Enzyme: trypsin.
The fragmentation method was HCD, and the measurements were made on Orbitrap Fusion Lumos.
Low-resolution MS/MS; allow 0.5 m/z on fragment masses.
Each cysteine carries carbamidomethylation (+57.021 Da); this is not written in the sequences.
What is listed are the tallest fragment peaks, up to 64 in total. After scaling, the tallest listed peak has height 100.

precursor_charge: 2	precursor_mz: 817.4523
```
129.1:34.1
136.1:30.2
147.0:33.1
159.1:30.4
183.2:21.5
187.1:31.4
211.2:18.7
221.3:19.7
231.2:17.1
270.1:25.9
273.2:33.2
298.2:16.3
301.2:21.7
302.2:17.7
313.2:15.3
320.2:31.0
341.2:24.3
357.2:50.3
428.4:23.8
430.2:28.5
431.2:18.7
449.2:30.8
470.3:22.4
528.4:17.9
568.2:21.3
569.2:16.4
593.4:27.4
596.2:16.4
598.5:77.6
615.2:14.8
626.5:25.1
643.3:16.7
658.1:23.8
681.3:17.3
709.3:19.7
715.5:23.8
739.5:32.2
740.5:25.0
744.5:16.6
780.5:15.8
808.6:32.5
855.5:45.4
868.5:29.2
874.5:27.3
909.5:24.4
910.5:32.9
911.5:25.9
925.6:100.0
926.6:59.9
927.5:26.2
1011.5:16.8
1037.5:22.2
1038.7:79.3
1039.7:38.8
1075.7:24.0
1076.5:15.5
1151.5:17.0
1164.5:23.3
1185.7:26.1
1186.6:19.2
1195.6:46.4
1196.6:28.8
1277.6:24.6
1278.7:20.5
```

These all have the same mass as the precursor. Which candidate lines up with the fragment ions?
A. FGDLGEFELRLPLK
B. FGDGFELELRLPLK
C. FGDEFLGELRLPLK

The answer is FGDEFLGELRLPLK, option C. A count of matched b and y ions gives 12 for A, 12 for B and 19 for C.

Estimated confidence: firm, 99%
Ion assignments: [(925.6, "y8"), (1038.7, "y9"), (926.6, "y8 iso1"), (357.2, "y3"), (1039.7, "y9 iso1"), (129.1, "y1-H2O"), (147.0, "y1"), (808.6, "prec-H2O++"), (739.5, "y6"), (187.1, "b2-H2O"), (320.2, "b3"), (449.2, "b4"), (868.5, "y7"), (593.4, "y10++"), (1185.7, "y10"), (626.5, "y5"), (1277.6, "b11"), (715.5, "y12++"), (658.1, "y11++"), (1164.5, "b10"), (470.3, "y4"), (568.2, "a5"), (1278.7, "b11 iso1"), (709.3, "b6"), (1186.6, "y10 iso1"), (681.3, "a6"), (596.2, "b5")]